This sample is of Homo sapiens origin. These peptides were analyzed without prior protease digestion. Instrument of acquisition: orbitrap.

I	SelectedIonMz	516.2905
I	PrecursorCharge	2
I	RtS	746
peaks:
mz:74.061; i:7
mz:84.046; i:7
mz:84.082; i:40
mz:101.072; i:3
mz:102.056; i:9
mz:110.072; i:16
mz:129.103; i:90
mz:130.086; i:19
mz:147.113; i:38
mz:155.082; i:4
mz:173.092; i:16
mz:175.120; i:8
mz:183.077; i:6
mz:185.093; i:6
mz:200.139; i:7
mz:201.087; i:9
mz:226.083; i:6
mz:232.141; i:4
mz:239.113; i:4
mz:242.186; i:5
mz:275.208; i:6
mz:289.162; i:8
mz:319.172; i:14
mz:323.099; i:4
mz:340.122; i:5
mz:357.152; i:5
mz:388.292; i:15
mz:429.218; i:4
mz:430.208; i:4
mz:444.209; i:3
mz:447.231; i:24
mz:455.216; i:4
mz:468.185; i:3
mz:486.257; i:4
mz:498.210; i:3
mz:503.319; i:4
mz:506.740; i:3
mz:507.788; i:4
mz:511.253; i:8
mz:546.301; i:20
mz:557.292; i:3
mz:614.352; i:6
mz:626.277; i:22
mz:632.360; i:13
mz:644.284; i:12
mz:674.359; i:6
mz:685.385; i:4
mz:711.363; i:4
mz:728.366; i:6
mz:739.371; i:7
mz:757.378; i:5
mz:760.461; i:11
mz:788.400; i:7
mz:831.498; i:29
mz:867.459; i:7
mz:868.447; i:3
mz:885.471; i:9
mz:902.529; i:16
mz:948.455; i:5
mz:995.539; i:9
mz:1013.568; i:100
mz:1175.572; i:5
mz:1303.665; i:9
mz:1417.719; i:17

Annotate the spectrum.
147.113  y1
275.208  y2
388.292  y3
503.319  y4
632.360  y5
760.461  y6
831.498  y7
902.529  y8
201.087  b2
644.284  b6
757.378  b7
885.471  b8
129.103  y1-H2O
130.086  y1-NH3
614.352  y5-H2O
183.077  b2-H2O
511.253  b5-H2O
626.277  b6-H2O
739.371  b7-H2O
867.459  b8-H2O
868.447  b8-NH3
102.056  a1
173.092  a2
444.209  internal AKED
486.257  internal KEDL
84.046  immonium E-H2O
84.082  immonium K-NH3

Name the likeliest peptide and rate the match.
EAAKEDLKK (confident)

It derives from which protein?
Activating transcription factor 7-interacting protein 1 (ATF7IP, Q6VMQ6), residues 654 to 662.

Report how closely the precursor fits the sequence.
By calculation the m/z is 516.2902, which means an error of +0.6 ppm.

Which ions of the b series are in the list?
b2, b6, b7 and b8.

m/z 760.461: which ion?
The peak at m/z 760.461 is assigned to y6, which represents the last 6 residues (KEDLKK), charge 1+.